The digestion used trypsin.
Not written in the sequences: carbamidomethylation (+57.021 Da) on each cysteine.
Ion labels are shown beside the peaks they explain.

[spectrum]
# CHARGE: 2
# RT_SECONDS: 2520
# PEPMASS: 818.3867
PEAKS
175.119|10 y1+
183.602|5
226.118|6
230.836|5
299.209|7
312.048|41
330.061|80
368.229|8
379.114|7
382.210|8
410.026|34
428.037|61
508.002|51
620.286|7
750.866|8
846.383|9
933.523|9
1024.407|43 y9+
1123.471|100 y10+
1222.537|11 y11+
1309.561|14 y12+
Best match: VGGLSVVCEDSETAGR - high
Modified residues: only the fixed ones
Calculated mass: 1634.7570 Da
Error: +1.1 ppm
Backbone bonds with an ion: 5 of 15
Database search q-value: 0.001